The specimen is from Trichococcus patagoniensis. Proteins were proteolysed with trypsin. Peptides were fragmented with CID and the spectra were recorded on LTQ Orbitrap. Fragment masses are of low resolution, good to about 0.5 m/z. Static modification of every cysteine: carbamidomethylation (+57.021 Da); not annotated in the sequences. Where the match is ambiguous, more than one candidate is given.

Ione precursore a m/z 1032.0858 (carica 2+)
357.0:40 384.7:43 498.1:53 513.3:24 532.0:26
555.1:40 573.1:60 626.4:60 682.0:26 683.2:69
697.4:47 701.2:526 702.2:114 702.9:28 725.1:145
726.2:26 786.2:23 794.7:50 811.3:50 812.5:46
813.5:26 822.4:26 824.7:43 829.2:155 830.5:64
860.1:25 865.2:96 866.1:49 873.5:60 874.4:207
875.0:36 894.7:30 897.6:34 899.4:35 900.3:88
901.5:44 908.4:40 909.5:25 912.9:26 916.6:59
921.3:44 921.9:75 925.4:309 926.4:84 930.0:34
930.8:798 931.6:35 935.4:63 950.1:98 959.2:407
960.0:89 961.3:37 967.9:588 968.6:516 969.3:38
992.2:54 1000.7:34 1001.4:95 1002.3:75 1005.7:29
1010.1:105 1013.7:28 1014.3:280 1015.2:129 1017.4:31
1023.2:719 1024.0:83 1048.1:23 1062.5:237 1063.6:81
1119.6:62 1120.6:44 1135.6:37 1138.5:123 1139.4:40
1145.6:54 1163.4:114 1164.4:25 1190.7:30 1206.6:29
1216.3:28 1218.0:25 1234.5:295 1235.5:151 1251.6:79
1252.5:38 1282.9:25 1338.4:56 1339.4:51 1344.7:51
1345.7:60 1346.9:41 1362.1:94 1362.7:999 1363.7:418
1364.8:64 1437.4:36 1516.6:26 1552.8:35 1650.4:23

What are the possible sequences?
AANRVNVSIHTAKPGMVIGK [0.99]

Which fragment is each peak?
683.2 (y7-H2O), 697.4 (a7), 701.2 (y7), 702.2 (y7 13C), 725.1 (b7), 726.2 (b7 13C), 811.3 (y8-H2O), 829.2 (y8), 900.3 (y9), 908.4 (b9-NH3), 909.5 (b9-NH3 13C), 925.4 (b9), 926.4 (b9 13C), 930.8 (b18++), 959.2 (b19++), 1001.4 (y10), 1002.3 (y10 13C), 1023.2 (prec-H2O++), 1024.0 (prec-NH3++), 1062.5 (b10), 1063.6 (b10 13C), 1138.5 (y11), 1139.4 (y11 13C), 1145.6 (b11-H2O), 1163.4 (b11), 1164.4 (b11 13C), 1234.5 (b12), 1235.5 (b12 13C), 1251.6 (y12), 1252.5 (y12 13C), 1345.7 (b13-NH3), 1346.9 (b13-NH3 13C), 1362.7 (b13), 1363.7 (b13 13C), 1516.6 (b15)

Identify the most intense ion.
m/z 1362.7 is identified as b13, representing the first 13 residues (AANRVNVSIHTAK), charge 1+.